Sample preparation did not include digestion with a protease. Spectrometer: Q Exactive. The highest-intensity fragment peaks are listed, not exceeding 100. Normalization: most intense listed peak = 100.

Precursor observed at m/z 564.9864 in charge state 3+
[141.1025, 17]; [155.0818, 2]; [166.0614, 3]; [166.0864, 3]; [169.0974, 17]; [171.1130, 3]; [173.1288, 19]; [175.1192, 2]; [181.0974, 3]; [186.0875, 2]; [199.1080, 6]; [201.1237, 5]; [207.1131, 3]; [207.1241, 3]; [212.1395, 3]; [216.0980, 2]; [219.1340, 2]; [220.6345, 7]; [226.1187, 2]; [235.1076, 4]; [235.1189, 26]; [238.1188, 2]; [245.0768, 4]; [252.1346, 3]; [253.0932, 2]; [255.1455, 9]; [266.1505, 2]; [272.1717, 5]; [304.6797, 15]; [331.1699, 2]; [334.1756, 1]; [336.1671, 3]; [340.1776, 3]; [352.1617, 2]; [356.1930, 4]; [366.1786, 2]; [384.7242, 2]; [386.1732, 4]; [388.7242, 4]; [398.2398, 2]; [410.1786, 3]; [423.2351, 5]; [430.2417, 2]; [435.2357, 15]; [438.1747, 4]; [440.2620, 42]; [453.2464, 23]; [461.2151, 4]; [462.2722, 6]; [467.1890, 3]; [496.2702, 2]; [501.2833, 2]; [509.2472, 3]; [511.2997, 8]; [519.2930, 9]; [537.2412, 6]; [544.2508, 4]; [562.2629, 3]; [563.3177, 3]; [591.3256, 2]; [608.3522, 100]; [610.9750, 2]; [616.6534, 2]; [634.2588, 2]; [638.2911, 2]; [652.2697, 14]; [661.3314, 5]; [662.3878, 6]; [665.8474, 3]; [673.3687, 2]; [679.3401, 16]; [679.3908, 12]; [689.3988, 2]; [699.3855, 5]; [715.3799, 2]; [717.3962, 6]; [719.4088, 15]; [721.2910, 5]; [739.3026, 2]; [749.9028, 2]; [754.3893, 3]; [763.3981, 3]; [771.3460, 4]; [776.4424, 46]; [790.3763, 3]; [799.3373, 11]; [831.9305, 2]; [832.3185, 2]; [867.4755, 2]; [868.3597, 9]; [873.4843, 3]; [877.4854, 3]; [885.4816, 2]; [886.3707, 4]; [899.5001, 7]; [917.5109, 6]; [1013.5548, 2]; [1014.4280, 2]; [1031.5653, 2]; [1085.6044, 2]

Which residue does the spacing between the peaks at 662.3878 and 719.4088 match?
Measured gap 57.0210 versus residue mass 57.0215: a match to glycine (G).

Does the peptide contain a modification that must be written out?
No modifications to list.

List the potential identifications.
TVKSFVGPTPAPAPAPR (secure)

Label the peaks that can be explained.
{"175.1192": "y1", "272.1717": "y2", "440.2620": "y4", "220.6345": "y4 2+", "511.2997": "y5", "608.3522": "y6", "304.6797": "y6 2+", "679.3908": "y7", "776.4424": "y8", "388.7242": "y8 2+", "877.4854": "y9", "1031.5653": "y11", "201.1237": "b2", "563.3177": "b5", "662.3878": "b6", "719.4088": "b7", "917.5109": "b9", "1085.6044": "b11", "255.1455": "y2-NH3", "423.2351": "y4-NH3", "591.3256": "y6-NH3", "430.2417": "y9-H2O 2+", "1013.5548": "y11-H2O", "398.2398": "b4-H2O", "899.5001": "b9-H2O", "173.1288": "a2", "141.1025": "PA-CO internal", "155.0818": "GP internal", "169.0974": "PA internal", "171.1130": "PT-CO internal", "181.0974": "PT-H2O internal", "199.1080": "PT internal", "207.1131": "SF-CO internal", "235.1076": "SF internal", "266.1505": "PAP internal", "334.1756": "SFV internal", "462.2722": "VKSF internal"}

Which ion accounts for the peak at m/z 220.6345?
m/z: 220.6345 | Ion: y4 2+ | Description: the last 4 residues (PAPR), charge 2+

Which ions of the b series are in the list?
b2, b5, b6, b7, b9 and b11.

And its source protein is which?
Phosphatase and actin regulator 4 (Phactr4, Q501J7, Mus musculus), residues 214 to 230.